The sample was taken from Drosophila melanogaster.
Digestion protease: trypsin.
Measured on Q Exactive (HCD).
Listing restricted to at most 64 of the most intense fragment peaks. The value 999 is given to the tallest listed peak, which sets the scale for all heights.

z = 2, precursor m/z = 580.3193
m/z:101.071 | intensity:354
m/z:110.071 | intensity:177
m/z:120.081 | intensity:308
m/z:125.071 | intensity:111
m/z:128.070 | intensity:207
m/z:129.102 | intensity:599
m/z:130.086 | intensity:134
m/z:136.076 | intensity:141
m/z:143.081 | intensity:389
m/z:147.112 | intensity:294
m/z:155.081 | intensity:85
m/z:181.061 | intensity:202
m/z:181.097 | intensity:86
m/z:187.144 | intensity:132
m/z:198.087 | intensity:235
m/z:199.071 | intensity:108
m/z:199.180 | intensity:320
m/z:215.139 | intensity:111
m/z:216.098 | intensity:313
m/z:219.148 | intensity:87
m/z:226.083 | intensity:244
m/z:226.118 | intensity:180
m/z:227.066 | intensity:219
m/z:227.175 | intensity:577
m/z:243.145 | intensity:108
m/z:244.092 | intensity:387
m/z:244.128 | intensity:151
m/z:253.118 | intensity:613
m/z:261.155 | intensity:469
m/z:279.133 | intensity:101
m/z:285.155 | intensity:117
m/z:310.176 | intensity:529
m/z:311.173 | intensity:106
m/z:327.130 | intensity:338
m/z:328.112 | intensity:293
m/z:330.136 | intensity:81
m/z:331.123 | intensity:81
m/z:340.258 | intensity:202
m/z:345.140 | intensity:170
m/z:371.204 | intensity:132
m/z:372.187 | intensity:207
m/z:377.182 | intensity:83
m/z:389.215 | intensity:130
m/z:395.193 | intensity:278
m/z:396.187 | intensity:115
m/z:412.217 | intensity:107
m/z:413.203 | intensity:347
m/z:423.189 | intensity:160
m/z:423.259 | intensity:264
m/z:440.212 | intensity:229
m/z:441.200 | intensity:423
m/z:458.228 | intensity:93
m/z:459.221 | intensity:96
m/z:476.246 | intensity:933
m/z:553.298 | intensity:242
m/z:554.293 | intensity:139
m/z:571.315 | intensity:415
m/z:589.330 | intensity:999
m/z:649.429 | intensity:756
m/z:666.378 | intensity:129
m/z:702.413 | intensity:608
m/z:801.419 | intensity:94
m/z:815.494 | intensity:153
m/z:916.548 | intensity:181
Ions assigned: y1 at 147.11 | y2 at 261.16 | y3 at 389.22 | y4 at 476.25 | y5 at 589.33 | y6 at 702.41 | y7 at 815.49 | y8 at 916.55 | b2 at 244.09 | b3 at 345.14 | b4 at 458.23 | y1-18 at 129.10 | y1-17 at 130.09 | y2-18 at 243.15 | y2-17 at 244.13 | y3-18 at 371.20 | y3-17 at 372.19 | y4-17 at 459.22 | b2-18 at 226.08 | b2-17 at 227.07 | b3-18 at 327.13 | b3-17 at 328.11 | b4-18 at 440.21 | b4-17 at 441.20 | b5-18 at 553.30 | b6-18 at 666.38 | a1 at 101.07 | a2 at 216.10 | internal TL-28 at 187.14 | internal LI-28 at 199.18 | internal TL at 215.14 | internal LI at 227.18 | internal LIL at 340.26
Suggested sequence: QDTLILSQNK
Estimated probability: 99%
Modifications: none; Chemical formula: C49H86N14O18; Monoisotopic mass: 1158.6245 Da; Error: -0.3 ppm; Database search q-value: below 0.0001; Taxon: Drosophila melanogaster; Observed mass: 1158.624 Da; Order taken from the database: Q1-D2